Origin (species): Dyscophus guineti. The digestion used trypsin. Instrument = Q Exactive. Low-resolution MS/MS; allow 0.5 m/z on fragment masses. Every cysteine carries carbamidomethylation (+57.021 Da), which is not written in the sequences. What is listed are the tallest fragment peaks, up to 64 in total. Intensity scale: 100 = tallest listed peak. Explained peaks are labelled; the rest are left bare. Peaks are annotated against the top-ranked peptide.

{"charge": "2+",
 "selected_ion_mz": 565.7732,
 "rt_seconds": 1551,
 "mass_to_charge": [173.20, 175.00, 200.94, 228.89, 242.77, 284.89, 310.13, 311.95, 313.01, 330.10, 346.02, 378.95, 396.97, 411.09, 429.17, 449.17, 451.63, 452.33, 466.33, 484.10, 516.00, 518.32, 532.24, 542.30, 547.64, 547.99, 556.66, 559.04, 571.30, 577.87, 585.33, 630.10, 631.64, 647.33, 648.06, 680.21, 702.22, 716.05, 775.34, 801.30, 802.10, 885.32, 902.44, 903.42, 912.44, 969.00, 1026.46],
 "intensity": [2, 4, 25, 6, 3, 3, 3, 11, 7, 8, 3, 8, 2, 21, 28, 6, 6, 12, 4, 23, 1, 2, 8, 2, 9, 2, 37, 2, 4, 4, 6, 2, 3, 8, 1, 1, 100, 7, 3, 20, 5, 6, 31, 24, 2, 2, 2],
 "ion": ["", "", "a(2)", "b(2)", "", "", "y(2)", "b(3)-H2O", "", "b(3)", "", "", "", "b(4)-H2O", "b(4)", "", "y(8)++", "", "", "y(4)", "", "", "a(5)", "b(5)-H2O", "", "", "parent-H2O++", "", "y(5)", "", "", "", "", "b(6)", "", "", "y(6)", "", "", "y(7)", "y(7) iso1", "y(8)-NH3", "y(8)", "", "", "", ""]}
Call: DITVMSSSYK
Posterior probability: 0.99
Modified residues: none | Share of listed intensity explained: 74% | Cleavages seen: 6 of 9 | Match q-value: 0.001 | Source protein: PRIT domain-containing protein (A0AAU7BBB6) | Precursor neutral mass: 1129.532 Da